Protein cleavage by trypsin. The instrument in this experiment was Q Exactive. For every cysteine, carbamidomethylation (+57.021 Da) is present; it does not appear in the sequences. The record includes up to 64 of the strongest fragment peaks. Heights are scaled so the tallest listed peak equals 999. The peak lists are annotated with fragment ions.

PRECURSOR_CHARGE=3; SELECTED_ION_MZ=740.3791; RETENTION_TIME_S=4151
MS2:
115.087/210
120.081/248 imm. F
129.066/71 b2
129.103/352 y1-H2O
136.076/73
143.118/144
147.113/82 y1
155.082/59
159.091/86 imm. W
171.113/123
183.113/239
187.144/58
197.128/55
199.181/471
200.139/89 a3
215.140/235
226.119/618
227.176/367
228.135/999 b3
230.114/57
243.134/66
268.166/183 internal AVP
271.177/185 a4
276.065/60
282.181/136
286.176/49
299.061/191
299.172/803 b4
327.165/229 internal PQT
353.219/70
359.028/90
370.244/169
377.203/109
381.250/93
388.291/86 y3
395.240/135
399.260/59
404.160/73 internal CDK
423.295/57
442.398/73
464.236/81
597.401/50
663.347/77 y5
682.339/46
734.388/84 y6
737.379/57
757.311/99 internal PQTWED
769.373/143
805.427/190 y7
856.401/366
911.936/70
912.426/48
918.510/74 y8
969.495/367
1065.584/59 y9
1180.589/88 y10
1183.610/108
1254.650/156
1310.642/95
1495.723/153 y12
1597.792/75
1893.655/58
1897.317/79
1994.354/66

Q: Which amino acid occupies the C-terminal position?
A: Lysine [K].

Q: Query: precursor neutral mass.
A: M = (m/z − 1.00728) × 3 = 2218.115 Da.

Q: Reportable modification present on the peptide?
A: No, none to report.

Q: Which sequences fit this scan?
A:
  AGVAVPQTWEDFLAACDKLK (confidence 0.99)
Probably mixed in: LLATLLSSAFSTEK [z=2] - b2 227.176, y3 377.203, b4 399.260, y4 464.236, y6 682.339, y7 769.373, y8 856.401, y9 969.495, y12 1254.650